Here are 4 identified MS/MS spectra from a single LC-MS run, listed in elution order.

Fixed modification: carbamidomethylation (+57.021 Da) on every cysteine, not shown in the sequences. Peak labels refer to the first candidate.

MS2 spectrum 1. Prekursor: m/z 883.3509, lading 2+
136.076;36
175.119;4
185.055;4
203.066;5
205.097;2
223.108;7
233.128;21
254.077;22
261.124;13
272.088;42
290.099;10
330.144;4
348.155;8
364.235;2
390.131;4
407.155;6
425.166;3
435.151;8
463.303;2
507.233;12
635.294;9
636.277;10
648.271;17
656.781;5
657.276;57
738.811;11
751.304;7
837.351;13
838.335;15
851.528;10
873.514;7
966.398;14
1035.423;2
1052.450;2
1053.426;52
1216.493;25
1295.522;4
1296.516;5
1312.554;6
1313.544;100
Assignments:
175.119  y1 +R
507.233  y4 +SMN
636.277  y5 +Q(deam)
751.304  y6 +D
838.335  y7 +S
966.398  y8 +Q
1053.426  y9 +S
1216.493  y10 +Y
1313.544  y11 +P
657.276  y11^2
738.811  y12^2 +Y
203.066  b2 +DS
290.099  b3 +S
1035.423  y9-18
1295.522  y11-18
1296.516  y11-17
648.271  y11-18^2
185.055  b2-18
272.088  b3-18
435.151  b4-18
233.128  internal YP-28
261.124  internal YP
330.144  internal SYP-18
348.155  internal SYP
136.076  Imm-Y
Peptide matches:
1. DSSYPYSQSDQ(deam)SMNR (0.90)

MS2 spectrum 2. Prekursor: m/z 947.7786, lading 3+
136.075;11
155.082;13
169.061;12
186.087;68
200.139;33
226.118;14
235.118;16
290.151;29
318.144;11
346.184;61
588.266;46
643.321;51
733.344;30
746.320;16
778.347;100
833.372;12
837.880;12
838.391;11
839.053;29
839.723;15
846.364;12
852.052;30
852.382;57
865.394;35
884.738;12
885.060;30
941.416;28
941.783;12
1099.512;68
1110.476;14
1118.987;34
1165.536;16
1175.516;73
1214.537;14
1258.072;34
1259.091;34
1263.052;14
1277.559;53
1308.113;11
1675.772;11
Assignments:
346.184  y3 +GNR
778.347  y7
941.416  y8 +Y
1175.516  y10 +PH
588.266  y10^2
837.880  y15^2
1099.512  y20^2
1258.072  y23^2 +PGY
839.053  y23^3
941.783  precursor-18^3
318.144  internal PGY
136.075  Imm-Y
Peptide matches:
1. (ac)-GQVPGYPPSQNPGMTLPHYPYGDGNR (0.90)

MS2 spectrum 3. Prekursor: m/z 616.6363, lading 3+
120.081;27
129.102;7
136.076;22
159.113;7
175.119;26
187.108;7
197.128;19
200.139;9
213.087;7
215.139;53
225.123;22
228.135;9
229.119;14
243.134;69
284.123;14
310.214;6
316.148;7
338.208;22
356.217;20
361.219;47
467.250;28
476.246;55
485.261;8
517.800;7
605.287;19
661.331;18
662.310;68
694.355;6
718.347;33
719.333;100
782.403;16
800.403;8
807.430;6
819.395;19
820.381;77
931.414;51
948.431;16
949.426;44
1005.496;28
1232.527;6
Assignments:
175.119  y1 +R
361.219  y3 +SV
476.246  y4 +D
605.287  y5 +Q(deam)
662.310  y6 +G
719.333  y7 +G
820.381  y8 +T
949.426  y9 +E
243.134  b2 +EL
356.217  b3 +L
485.261  b4 +E
800.403  b7 +LDS
931.414  y9-18
225.123  b2-18
338.208  b3-18
467.250  b4-18
215.139  a2
159.113  internal SV-28
187.108  internal SV
229.119  internal LD
316.148  internal LDS
Peptide matches:
1. ELLELDSVETGGQ(deam)DSVR (0.99)

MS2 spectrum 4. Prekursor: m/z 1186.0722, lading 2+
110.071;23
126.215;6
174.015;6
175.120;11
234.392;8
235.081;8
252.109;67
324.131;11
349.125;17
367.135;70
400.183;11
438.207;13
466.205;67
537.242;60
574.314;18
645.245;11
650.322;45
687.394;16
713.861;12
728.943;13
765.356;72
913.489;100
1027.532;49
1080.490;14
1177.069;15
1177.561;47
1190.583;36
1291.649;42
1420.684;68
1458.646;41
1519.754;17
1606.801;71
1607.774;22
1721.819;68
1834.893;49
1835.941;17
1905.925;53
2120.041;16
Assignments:
175.120  y1 +R
574.314  y4 +NVW
687.394  y5 +L
913.489  y7 +PE
1027.532  y8 +N
1190.583  y9 +Y
1291.649  y10 +T
1420.684  y11 +E
1519.754  y12 +V
1606.801  y13 +S
1721.819  y14 +D
1834.893  y15 +L
1905.925  y16 +A
2120.041  y18 +DV
252.109  b2 +HN
367.135  b3 +D
466.205  b4 +V
537.242  b5 +A
650.322  b6 +L
765.356  b7 +D
1080.490  b10 +SVE
1458.646  b13 +TYN
235.081  b2-17
349.125  b3-18
438.207  a4
1177.069  precursor-18^2
1177.561  precursor-17^2
400.183  internal NDVA
110.071  Imm-H
Peptide matches:
1. HNDVALDSVETYNPELNVWR (0.99)

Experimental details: The biological source of the sample is Homo sapiens. The digest was prepared with trypsin. Fragmentation | HCD.